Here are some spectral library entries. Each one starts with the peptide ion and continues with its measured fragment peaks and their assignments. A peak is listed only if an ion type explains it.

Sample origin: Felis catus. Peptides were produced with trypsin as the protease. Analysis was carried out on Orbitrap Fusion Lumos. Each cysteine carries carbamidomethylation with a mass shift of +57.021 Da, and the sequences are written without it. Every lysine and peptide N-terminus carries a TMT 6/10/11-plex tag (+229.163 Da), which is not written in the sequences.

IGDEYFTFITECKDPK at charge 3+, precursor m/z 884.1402
* 120.080	9 "Imm-F"
* 136.075	3 "Imm-Y"
* 230.170	34 "intact tag"
* 315.259	6 "a1"
* 343.254	12 "b1"
* 376.276	8 "y1"
* 400.275	5 "b2"
* 473.328	100 "y2"
* 515.302	21 "b3"
* 553.324	7 "y5²⁺"
* 588.356	6 "y3"
* 617.847	3 "y6²⁺"
* 633.321	3 "int CKD"
* 644.344	11 "b4"
* 668.372	8 "y7²⁺"
* 724.913	4 "y8²⁺"
* 779.414	5 "a5"
* 798.449	3 "y9²⁺"
* 807.407	12 "b5"
* 848.969	4 "y10²⁺"
* 878.135	12 "prec-H2O³⁺"
* 954.477	12 "b6"
* 1037.511	6 "b7-H2O"
* 1055.523	10 "b7"
* 1068.555	5 "y13²⁺"
* 1080.536	6 "b14-H2O²⁺"
* 1089.542	77 "b14²⁺"
* 1105.635	3 "y5"
* 1154.581	5 "y15²⁺"
* 1184.581	3 "b8-H2O"
* 1202.586	7 "b8"
* 1234.689	3 "y6"
* 1315.675	4 "b9"
* 1335.739	7 "y7"
* 1448.815	3 "y8"
Confidence: 0.99

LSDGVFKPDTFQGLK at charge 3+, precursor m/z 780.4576
* 120.081	7 "Imm-F"
* 230.170	97 "intact tag"
* 314.135	5 "int PDT"
* 315.259	18 "a1"
* 343.254	23 "b1"
* 376.276	32 "y1"
* 430.287	12 "b2"
* 489.360	7 "y2"
* 545.313	63 "b3"
* 546.381	35 "y3"
* 602.334	7 "b4"
* 603.369	56 "b7²⁺"
* 657.411	8 "y4-NH3"
* 661.424	8 "int GVFK"
* 673.410	20 "a5"
* 674.437	16 "y4"
* 701.403	19 "b5"
* 709.408	100 "b9²⁺"
* 746.450	14 "y9²⁺"
* 759.933	11 "b10²⁺"
* 774.455	13 "prec-H2O³⁺"
* 819.980	15 "y10²⁺"
* 821.508	11 "y5"
* 833.464	10 "b11²⁺"
* 848.470	14 "b6"
* 897.497	9 "b12²⁺"
* 898.025	44 "y12²⁺"
* 922.554	56 "y6"
* 926.002	14 "b13²⁺"
* 955.543	9 "y13²⁺"
* 982.546	10 "b14²⁺"
* 999.058	31 "y14²⁺"
* 1116.625	5 "y8-H2O"
* 1134.633	71 "y8"
* 1205.726	7 "b7"
* 1417.809	6 "b9"
Confidence: 0.99

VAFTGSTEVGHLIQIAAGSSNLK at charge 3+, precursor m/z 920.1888
* 110.071	63 "Imm-H"
* 120.081	5 "Imm-F"
* 230.170	29 "intact tag"
* 294.155	5 "int VGH"
* 301.245	8 "a1"
* 308.172	7 "int GHL"
* 329.238	9 "b1"
* 376.276	24 "y1"
* 400.276	12 "b2"
* 489.360	14 "y2"
* 547.345	5 "b3"
* 603.403	10 "y3"
* 648.393	10 "b4"
* 649.340	4 "b11-H2O²⁺"
* 658.346	88 "b11²⁺"
* 690.435	9 "y4"
* 705.411	7 "b5"
* 714.888	72 "b12²⁺"
* 771.431	29 "b13²⁺"
* 777.465	12 "y5"
* 792.442	8 "b6"
* 834.489	36 "y6"
* 835.463	26 "b14²⁺"
* 875.483	9 "b7-H2O"
* 892.000	5 "b15²⁺"
* 893.493	12 "b7"
* 905.526	36 "y7"
* 927.519	7 "b16²⁺"
* 976.563	57 "y8"
* 994.546	6 "a8"
* 1004.533	9 "b8-H2O"
* 1022.536	47 "b8"
* 1089.647	26 "y9"
* 1121.604	31 "b9"
* 1178.624	100 "b10"
* 1200.681	9 "y10-NH3"
* 1217.703	24 "y10"
* 1315.675	5 "b11"
* 1330.788	20 "y11"
Confidence: 0.99

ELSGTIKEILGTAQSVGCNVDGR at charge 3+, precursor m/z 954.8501
* 175.119	29 "y1"
* 230.170	71 "intact tag"
* 232.140	100 "y2"
* 331.217	24 "a1"
* 359.213	50 "b1"
* 444.302	19 "a2"
* 472.296	20 "b2"
* 594.374	30 "b7²⁺"
* 658.895	94 "b8²⁺"
* 701.437	27 "int TIKE"
* 715.435	70 "b9²⁺"
* 717.402	17 "b5"
* 771.979	46 "b10²⁺"
* 777.332	19 "y7"
* 800.487	28 "b11²⁺"
* 851.012	34 "b12²⁺"
* 886.530	24 "b13²⁺"
* 948.847	30 "prec-H2O³⁺"
* 950.560	30 "b14²⁺"
* 963.432	23 "y9"
* 985.067	16 "b15-H2O²⁺"
* 994.079	19 "b15²⁺"
* 1091.485	16 "y10"
* 1152.617	20 "y20²⁺"
* 1162.528	23 "y11"
* 1196.122	19 "y21²⁺"
* 1252.676	20 "y22²⁺"
* 1263.569	13 "y12"
* 1316.208	18 "b21²⁺"
* 1320.592	46 "y13"
* 1433.682	26 "y14"
* 1546.758	21 "y15"
* 1675.810	15 "y16"
Confidence: 0.99